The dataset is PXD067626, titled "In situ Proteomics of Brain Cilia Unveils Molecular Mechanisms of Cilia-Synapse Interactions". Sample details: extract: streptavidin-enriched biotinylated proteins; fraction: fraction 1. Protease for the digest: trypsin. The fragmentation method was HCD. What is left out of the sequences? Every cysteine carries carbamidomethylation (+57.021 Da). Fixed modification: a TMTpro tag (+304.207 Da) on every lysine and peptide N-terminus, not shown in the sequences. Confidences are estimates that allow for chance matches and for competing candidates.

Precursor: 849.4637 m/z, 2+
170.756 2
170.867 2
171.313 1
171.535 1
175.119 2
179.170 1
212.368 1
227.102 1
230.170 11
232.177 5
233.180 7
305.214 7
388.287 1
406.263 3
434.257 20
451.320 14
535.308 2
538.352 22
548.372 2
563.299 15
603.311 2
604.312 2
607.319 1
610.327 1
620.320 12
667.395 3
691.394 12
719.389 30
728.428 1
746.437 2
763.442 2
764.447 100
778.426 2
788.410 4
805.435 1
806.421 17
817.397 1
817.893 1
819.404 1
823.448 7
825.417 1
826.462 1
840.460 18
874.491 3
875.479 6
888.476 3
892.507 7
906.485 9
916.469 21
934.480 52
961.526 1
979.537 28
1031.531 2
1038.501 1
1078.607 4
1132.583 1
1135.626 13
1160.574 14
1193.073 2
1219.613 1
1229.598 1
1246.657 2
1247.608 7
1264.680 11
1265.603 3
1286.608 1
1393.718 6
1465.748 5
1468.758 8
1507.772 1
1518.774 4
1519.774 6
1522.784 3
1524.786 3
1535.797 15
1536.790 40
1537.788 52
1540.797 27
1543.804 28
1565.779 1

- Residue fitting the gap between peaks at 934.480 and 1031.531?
  For a gap of 97.051, the match is proline (P), with residue mass 97.053.

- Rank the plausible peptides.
  EEGVSQPESK (prob. 0.99)

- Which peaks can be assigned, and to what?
  y1 +K (451.320), y2 +S (538.352), y3 +E (667.395), y4 +P (764.447), y5 +Q (892.507), y6 +S (979.537), y7 +V (1078.607), y8 +G (1135.626), y9 +E (1264.680), b1 +E (434.257), b2 +E (563.299), b3 +G (620.320), b4 +V (719.389), b5 +S (806.421), b6 +Q (934.480), b7 +P (1031.531), b8 +E (1160.574), b9 +S (1247.608), y4-H2O (746.437), y5-H2O (874.491), y5-NH3 (875.479), y6-H2O (961.526), y9-H2O (1246.657), b5-H2O (788.410), b6-H2O (916.469), b9-H2O (1229.598), a1 (406.263), a2 (535.308), a4 (691.394), a5 (778.426), a6 (906.485), a8 (1132.583), a9 (1219.613), precursor-H2O++ (840.460), internal-PE (227.102), cleaved tag (305.214)

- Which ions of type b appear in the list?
  b1, b2, b3, b4, b5, b6, b7, b8 and b9.

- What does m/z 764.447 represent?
  What appears at m/z 764.447 is y4, namely the last 4 residues (PESK), charge 1+.